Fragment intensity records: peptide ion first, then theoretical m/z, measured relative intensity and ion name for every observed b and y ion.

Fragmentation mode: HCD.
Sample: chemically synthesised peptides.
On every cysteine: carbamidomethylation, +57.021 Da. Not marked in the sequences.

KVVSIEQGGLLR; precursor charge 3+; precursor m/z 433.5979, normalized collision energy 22
-----
1. 175.119   8 "y1"
2. 201.147   2 "y3²⁺"
3. 228.171   2 "b2"
4. 229.658   2 "y4²⁺"
5. 258.169   4 "y5²⁺"
6. 264.181   1 "b5²⁺"
7. 288.203   19 "y2"
8. 322.198   13 "y6²⁺"
9. 327.239   13 "b3"
10. 328.703   13 "b6²⁺"
11. 386.719   4 "y7²⁺"
12. 392.732   3 "b7²⁺"
13. 401.287   7 "y3"
14. 414.271   20 "b4"
15. 421.243   4 "b8²⁺"
16. 443.261   1 "y8²⁺"
17. 449.753   1 "b9²⁺"
18. 458.309   23 "y4"
19. 486.777   2 "y9²⁺"
20. 515.330   100 "y5"
21. 527.355   56 "b5"
22. 536.311   1 "y10²⁺"
23. 643.389   40 "y6"
24. 656.398   35 "b6"
25. 772.431   5 "y7"
26. 784.456   3 "b7"
27. 841.478   1 "b8"
28. 898.499   2 "b9"
29. 972.547   1 "y9"
30. 1011.583   1 "b10"
-----

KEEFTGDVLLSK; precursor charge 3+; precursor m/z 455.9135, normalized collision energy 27
-----
1. 147.113   64 "y1"
2. 230.660   10 "y4²⁺"
3. 234.145   59 "y2"
4. 258.145   11 "b2"
5. 280.194   6 "y5²⁺"
6. 318.155   6 "b5²⁺"
7. 347.229   74 "y3"
8. 387.187   22 "b3"
9. 404.180   4 "b7²⁺"
10. 460.313   100 "y4"
11. 534.256   41 "b4"
12. 554.798   3 "y10²⁺"
13. 559.381   44 "y5"
14. 674.408   30 "y6"
15. 692.325   10 "b6"
16. 731.430   57 "y7"
17. 807.352   62 "b7"
18. 832.477   4 "y8"
19. 906.420   22 "b8"
20. 1019.504   3 "b9"
-----

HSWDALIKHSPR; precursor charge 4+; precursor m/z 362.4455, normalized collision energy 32
-----
1. 136.589   2 "y2²⁺"
2. 175.119   15 "y1"
3. 180.106   1 "y3²⁺"
4. 206.092   1 "b3²⁺"
5. 225.098   42 "b2"
6. 246.485   1 "y6³⁺"
7. 248.635   36 "y4²⁺"
8. 263.606   1 "b4²⁺"
9. 272.172   26 "y2"
10. 284.180   2 "y7³⁺"
11. 307.859   1 "y8³⁺"
12. 312.682   22 "y5²⁺"
13. 359.204   42 "y3"
14. 369.224   17 "y6²⁺"
15. 411.178   7 "b3"
16. 425.767   11 "y7²⁺"
17. 461.285   5 "y8²⁺"
18. 496.263   100 "y4"
19. 518.799   2 "y9²⁺"
20. 526.204   46 "b4"
21. 597.242   16 "b5"
22. 624.358   42 "y5"
23. 710.326   1 "b6"
24. 737.442   9 "y6"
25. 850.526   1 "y7"
-----

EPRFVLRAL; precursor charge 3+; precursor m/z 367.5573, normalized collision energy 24
-----
1. 132.102   1 "y1"
2. 203.139   1 "y2"
3. 236.666   3 "y4²⁺"
4. 286.200   1 "y5²⁺"
5. 359.240   20 "y3"
6. 383.204   1 "b3"
7. 437.785   1 "y7²⁺"
8. 472.324   100 "y4"
9. 486.311   5 "y8²⁺"
10. 530.272   1 "b4"
11. 571.393   9 "y5"
12. 629.341   1 "b5"
-----